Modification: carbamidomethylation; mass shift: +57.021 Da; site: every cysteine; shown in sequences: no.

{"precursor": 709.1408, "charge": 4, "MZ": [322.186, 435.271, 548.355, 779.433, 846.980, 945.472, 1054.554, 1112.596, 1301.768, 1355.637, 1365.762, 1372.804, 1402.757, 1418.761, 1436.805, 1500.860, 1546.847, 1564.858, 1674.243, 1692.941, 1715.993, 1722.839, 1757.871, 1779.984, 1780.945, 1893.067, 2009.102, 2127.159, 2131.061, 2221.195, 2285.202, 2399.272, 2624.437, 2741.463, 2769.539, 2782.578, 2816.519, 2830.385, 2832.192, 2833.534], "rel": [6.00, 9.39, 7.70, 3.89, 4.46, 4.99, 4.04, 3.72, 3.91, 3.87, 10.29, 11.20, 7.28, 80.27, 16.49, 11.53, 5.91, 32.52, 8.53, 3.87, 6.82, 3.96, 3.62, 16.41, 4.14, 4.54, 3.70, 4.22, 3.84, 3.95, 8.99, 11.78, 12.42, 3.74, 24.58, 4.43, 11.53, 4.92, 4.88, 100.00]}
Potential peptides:
- HALIIYDDLSKQAVAYRQM[Oxidation]SLLLR, highly likely
Modifications: oxidation on M19; Chemical formula: C127H209N35O36S; Calculated monoisotopic mass: 2832.5320 Da; Mass error: +0.7 ppm; Share of listed intensity explained: 55%; Order not shown by the fragments: H1-L3, Y6-D8, V14-R24
What each peak is:
m/z 1365.762: y11
m/z 1436.805: y12
m/z 1564.858: y13
m/z 1692.941: y14
m/z 846.980: y14(2+)
m/z 1779.984: y15
m/z 1893.067: y16
m/z 2399.272: y20
m/z 322.186: b3
m/z 435.271: b4
m/z 548.355: b5
m/z 1054.554: b9
m/z 1301.768: y11-CH4SO
m/z 1372.804: y12-CH4SO
m/z 1500.860: y13-CH4SO
m/z 1546.847: y13-H2O
m/z 1715.993: y15-CH4SO
m/z 2833.534: precursor

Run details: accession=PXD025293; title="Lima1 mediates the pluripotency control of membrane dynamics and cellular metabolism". Species sampled: Mus musculus. Sample details: treatment: proximity-dependent biotinylation of Lima1 interactors; extract: anti-biotin antibody enrichment of biotinylated peptides. The protease here was trypsin. Instrument of acquisition: timsTOF Pro. Fragment peaks have been charge-reduced to 1+ wherever their charge could be determined.